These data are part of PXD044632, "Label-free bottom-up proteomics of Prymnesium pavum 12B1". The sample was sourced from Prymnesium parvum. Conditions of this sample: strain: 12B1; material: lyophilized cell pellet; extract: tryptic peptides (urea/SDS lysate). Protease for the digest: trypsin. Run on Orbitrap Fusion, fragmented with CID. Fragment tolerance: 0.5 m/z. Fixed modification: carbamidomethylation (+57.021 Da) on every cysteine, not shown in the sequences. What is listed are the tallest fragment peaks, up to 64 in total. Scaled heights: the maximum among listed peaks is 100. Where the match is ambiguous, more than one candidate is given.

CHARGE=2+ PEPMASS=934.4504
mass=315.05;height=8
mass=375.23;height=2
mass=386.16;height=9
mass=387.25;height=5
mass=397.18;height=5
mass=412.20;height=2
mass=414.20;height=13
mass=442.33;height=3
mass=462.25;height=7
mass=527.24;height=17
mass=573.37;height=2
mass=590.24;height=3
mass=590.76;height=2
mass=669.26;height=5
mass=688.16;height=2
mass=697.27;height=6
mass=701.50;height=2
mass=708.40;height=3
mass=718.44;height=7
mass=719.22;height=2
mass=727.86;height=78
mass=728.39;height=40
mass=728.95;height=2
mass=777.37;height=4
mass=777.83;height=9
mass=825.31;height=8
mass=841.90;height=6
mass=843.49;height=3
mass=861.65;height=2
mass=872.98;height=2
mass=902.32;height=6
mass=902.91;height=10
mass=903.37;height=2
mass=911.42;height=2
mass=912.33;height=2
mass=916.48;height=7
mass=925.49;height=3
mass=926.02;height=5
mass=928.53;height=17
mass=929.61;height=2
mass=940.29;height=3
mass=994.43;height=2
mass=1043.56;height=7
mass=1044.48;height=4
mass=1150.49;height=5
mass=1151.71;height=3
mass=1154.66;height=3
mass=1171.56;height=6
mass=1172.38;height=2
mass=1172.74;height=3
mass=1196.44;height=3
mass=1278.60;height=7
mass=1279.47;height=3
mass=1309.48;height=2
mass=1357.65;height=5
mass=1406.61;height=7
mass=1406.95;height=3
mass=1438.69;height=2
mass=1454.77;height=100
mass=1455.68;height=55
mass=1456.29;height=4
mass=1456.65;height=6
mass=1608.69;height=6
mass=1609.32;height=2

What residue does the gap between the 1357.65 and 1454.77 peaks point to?
The gap comes to 97.12. The residue that fits is proline (P), residue mass 97.05.

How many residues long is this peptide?
17 amino acid residues.

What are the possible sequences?
GQEVPGEQDPIQQSDIK
Certainty: 99%

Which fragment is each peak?
b3 = 315.05 | y3 = 375.23 | a4 = 386.16 | b4-NH3 = 397.18 | b4 = 414.20 | y4 = 462.25 | y5-NH3 = 573.37 | y5 = 590.24 | a7 = 669.26 | b7 = 697.27 | y6 = 718.44 | y13++ = 727.86 | y14++ = 777.83 | b8 = 825.31 | y15++ = 841.90 | y8-NH3 = 911.42 | precursor-H2O++ = 925.49 | y8 = 928.53 | y8 isotope = 929.61 | b9 = 940.29 | y9 = 1043.56 | y9 isotope = 1044.48 | b11 = 1150.49 | y10-NH3 = 1154.66 | y10 = 1171.56 | y10 isotope = 1172.38 | b12 = 1278.60 | b12 isotope = 1279.47 | y12 = 1357.65 | b13 = 1406.61 | y13 = 1454.77 | y13 isotope = 1455.68 | b15 = 1608.69

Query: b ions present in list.
b3, b4, b7, b8, b9, b11, b12, b13 and b15.